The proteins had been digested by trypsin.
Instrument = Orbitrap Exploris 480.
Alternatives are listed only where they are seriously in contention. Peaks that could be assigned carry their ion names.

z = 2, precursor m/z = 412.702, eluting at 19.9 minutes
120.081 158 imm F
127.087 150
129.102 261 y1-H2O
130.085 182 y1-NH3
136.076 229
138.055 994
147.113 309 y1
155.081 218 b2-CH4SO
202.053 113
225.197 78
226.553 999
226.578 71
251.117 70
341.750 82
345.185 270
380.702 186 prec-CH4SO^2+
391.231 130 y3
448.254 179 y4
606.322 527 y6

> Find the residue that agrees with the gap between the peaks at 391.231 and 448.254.
With a residue mass of 57.021, glycine (G) matches the gap of 57.023.

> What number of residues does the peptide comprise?
Length: 8 residues.

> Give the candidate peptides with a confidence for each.
AM[Oxidation]GTGPFK
Reliability: 99%

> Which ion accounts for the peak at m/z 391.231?
The peak at m/z 391.231 is assigned to y3, which represents the last 3 residues (PFK), charge 1+.

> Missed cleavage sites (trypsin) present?
None were missed.

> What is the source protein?
ABC transporter substrate-binding protein (ENT78_03005, A0A7V4KCE9, Fervidobacterium pennivorans), residues 251 to 258; it is shared, with other genes numbering 2.